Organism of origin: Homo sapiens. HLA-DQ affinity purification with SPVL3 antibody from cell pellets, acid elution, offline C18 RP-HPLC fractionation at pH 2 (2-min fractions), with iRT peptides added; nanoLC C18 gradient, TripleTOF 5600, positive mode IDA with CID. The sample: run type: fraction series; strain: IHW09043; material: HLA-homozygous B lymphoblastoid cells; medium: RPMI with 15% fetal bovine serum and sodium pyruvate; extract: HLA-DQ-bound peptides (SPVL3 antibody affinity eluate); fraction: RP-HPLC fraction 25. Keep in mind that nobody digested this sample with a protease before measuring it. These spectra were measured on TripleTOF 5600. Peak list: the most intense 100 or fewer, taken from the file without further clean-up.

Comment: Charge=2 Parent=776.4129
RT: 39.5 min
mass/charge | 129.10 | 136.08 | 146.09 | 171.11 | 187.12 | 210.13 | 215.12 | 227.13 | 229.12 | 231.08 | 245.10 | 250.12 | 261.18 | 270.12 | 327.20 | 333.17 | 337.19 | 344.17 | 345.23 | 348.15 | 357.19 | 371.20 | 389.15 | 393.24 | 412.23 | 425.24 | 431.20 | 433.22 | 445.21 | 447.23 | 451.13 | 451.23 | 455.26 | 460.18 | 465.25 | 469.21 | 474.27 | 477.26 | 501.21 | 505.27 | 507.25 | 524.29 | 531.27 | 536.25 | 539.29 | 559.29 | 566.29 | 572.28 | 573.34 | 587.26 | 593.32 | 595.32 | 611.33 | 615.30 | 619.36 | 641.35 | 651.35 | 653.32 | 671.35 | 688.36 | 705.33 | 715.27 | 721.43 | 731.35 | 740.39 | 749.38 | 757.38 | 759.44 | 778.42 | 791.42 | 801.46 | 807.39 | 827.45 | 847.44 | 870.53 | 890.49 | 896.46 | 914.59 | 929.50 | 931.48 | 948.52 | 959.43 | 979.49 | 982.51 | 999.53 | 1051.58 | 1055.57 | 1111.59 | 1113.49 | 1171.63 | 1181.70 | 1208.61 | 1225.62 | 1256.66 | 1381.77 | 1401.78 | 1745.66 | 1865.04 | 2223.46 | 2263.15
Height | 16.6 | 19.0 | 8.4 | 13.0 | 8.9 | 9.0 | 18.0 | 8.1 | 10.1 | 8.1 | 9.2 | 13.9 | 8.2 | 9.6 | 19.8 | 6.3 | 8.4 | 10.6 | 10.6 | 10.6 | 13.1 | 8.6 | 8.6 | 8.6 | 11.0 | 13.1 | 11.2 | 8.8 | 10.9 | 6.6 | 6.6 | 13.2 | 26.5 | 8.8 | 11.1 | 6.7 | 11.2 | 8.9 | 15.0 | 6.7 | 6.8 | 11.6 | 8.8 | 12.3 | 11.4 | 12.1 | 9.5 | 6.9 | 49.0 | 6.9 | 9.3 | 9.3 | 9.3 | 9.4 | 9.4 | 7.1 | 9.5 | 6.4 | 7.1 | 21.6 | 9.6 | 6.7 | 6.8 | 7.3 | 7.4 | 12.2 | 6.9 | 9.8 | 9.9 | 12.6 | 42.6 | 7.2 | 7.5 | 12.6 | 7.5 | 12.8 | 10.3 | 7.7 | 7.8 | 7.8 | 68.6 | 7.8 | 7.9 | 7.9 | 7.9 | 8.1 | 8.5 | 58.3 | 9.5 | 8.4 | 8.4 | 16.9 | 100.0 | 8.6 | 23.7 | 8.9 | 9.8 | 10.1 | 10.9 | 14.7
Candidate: VAGVNYFLDVELGR - almost certain
Mass error: +1.3 ppm | Taxon: Homo sapiens | Precursor neutral mass: 1550.811 Da | Residues whose order the peaks leave open: V1-A2, G3-V4, L12-R14
Fragment assignments:
136.08 imm Y
171.11 b2
210.13 b3-H2O
327.20 b4
345.23 y3
474.27 y4
573.34 y5
671.35 y6-NH3
688.36 y6
801.46 y7
847.44 b8-NH3
931.48 y8-NH3
948.52 y8
979.49 b9
1111.59 y9
1208.61 y10-NH3
1225.62 y10